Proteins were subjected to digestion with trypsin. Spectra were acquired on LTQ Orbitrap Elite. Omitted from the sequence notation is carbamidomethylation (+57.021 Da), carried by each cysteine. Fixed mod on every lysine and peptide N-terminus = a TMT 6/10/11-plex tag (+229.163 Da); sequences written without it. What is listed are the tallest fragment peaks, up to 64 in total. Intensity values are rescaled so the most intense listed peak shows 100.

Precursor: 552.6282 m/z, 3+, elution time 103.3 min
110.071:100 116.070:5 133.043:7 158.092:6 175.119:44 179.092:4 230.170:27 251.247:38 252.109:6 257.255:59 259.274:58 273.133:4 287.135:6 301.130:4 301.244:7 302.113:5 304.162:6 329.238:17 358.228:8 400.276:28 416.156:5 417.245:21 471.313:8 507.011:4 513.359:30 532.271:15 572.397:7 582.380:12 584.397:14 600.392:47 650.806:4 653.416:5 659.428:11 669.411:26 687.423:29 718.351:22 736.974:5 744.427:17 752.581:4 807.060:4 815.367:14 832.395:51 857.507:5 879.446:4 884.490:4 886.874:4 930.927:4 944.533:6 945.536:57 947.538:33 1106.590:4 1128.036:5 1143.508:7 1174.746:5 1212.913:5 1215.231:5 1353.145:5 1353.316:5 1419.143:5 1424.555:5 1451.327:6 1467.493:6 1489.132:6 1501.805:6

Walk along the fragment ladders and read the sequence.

With a charge of 3+, the precursor at m/z 552.6282 amounts to 1654.863 Da as a neutral molecule.

Reading the y ions from the C-terminus, with water plus a proton (19.018) as the start:
y1 175.119: +156.101 = R
y2 304.162: +129.043 = E
y3 417.245: +113.083 = L/I
y4 532.271: +115.026 = D
y5 718.351: +186.080 = W
y6 832.395: +114.044 = N
y(n) 1143.508: +311.113 = an unread stretch
From the last y ion up to MH+: 512.36 = an unread stretch

b ions read from the N-terminal end; the starting point is a proton (1.007):
b1 329.238: +328.231 = V with the terminal +229.16
b2 400.276: +71.038 = A
b3 513.359: +113.083 = L/I
b4 600.392: +87.033 = S
b5 687.423: +87.031 = S

b 687.423 plus y 832.395 differs from the neutral mass plus two protons by 137.06 = H

Peptide: VALSSHNWDIER | calculated mass: 1654.863 Da. The mass differences alone cannot distinguish L from I.

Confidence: confident
Peak annotations: H immonium = 110.07; y1-NH3 = 158.09; y1 = 175.12; cleaved tag = 230.17; int(HN) = 252.11; int(NW-CO) = 273.13; y2-NH3 = 287.14; int(NW) = 301.13; a1 = 301.24; int(WD) = 302.11; y2 = 304.16; b1 = 329.24; b2 = 400.28; int(NWD) = 416.16; y3 = 417.25; b3 = 513.36; y4 = 532.27; a4 = 572.40; b4-H2O = 582.38; b4 = 600.39; a5 = 659.43; b5-H2O = 669.41; b5 = 687.42; y5 = 718.35; y6-NH3 = 815.37; y6 = 832.40; b8-H2O = 1106.59; y9 = 1143.51